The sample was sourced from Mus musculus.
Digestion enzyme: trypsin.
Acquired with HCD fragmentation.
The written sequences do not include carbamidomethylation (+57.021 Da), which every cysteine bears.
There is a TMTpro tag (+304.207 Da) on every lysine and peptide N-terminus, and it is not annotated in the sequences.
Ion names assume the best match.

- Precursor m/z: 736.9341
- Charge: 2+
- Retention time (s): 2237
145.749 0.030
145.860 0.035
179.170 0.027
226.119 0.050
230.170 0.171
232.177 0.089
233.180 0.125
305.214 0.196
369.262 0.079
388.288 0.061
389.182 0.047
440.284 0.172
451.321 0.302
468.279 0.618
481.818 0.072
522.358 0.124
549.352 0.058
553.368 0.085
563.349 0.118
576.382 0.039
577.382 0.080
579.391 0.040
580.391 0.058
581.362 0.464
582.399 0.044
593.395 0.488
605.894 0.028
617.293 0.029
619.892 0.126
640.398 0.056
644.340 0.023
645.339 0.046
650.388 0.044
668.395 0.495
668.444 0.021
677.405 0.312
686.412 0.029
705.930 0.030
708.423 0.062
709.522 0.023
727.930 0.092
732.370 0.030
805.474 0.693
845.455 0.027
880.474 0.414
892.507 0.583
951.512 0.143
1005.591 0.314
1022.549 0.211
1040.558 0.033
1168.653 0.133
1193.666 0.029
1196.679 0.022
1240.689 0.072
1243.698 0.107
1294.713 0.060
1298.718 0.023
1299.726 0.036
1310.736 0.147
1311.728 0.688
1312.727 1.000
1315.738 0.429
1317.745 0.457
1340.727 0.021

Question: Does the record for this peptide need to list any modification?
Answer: No modifications to list.

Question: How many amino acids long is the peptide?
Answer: It has 8 residues.

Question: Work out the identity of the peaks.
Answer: y1 at 451.32, y2 at 522.36, y3 at 593.40, y4 at 708.42, y5 at 805.47, y6 at 892.51, y7 at 1005.59, b1 at 468.28, b2 at 581.36, b3 at 668.40, b5 at 880.47, b6 at 951.51, b7 at 1022.55, b2-H2O at 563.35, b3-H2O at 650.39, a1 at 440.28, a2 at 553.37, a3 at 640.40, precursor-H2O²⁺ at 727.93, tag ion at 305.21

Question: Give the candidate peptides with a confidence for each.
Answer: YISPDAAK
ID confidence: 0.99

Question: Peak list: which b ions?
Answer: b1, b2, b3, b5, b6 and b7.

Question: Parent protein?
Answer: A-kinase anchor protein 10, mitochondrial (Akap10, O88845), residues 305 to 312.

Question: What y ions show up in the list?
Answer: y1, y2, y3, y4, y5, y6 and y7.

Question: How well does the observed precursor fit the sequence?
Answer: The calculated m/z equals 736.9339; accordingly, the error equals +0.3 ppm.